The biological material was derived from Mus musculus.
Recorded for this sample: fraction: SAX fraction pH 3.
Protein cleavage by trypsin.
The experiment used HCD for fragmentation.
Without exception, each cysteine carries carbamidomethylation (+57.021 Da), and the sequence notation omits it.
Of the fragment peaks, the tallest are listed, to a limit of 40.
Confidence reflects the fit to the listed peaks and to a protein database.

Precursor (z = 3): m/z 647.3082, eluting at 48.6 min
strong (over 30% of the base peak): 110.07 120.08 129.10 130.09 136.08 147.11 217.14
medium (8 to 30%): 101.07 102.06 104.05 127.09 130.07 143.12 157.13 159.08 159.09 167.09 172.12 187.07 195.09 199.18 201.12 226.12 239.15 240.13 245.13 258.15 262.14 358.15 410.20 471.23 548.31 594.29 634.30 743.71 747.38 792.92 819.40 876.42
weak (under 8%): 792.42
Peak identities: 147.11 is y1 +K, 262.14 is y2 +D, 594.29 is y5 +GFQ, 819.40 is y7 +PQ, 410.20 is y7²⁺, 195.09 is b2 +GH, 358.15 is b3 +Y, 471.23 is b4 +L, 634.30 is b5 +Y, 747.38 is b6 +I, 876.42 is b7 +E, 129.10 is y1-H2O, 130.09 is y1-NH3, 167.09 is a2, 226.12 is int. PQ, 101.07 is immonium Q, 102.06 is immonium E, 110.07 is immonium H, 120.08 is immonium F, 136.08 is immonium Y
Proposed sequence: GHYLYIETSGPQGFQDK
ID confidence: 0.90
Lower-ranked matches: nothing close
Modifications: none; Formula: C88H126N22O28; Monoisotopic mass: 1938.9112 Da; Matched intensity: 69%; Backbone bonds with an ion: 10 of 16; Protein: MAM and LDL-receptor class A domain-containing protein 1 (Malrd1, A2AJX4); Protein positions: 875-891; Measured neutral mass: 1938.903 Da; Order taken from the database: G1-H2, T8-G10, P11-Q12, G13-Q15